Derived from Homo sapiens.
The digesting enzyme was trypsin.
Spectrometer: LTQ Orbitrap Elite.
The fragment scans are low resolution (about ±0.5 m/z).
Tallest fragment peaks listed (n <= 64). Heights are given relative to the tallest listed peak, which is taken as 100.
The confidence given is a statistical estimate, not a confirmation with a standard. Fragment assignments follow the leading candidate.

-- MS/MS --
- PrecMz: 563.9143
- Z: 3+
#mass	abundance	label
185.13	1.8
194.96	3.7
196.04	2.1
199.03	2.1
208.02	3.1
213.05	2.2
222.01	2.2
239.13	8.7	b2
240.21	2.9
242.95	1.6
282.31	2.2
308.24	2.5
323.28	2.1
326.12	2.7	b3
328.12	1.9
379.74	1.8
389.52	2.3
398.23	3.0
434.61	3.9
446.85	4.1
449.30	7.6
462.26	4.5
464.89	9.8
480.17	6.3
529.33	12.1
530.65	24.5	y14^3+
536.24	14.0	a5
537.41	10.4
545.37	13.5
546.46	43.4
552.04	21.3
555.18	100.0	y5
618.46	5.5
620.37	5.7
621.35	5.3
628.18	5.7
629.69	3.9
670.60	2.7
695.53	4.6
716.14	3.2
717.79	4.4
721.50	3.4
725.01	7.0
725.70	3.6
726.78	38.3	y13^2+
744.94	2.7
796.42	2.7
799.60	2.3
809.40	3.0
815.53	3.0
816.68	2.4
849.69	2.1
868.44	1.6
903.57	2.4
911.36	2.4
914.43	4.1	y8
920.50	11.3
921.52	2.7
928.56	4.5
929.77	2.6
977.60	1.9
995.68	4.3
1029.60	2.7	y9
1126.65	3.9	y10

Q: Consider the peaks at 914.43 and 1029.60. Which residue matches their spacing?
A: Here the gap is 115.17, a match for aspartate (D) with its residue mass of 115.03.

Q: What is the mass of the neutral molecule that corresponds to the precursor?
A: Result 1688.721 Da; calc: (m/z − 1.00728) × 3.

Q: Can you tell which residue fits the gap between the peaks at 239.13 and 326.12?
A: The distance between the peaks is 86.99, which fits the residue mass of serine (S), 87.03.

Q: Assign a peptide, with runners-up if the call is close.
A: THSTHPDDEDSGPYK(+4.03) - almost certain, 99%

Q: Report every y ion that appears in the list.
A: y5, y8, y9, y10, y13 and y14.

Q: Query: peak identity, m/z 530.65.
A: The peak at m/z 530.65 comes from y14^3+, that is, the last 14 residues (HSTHPDDEDSGPYK), charge 3+.

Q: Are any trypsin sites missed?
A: None.

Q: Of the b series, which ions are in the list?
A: b2 and b3.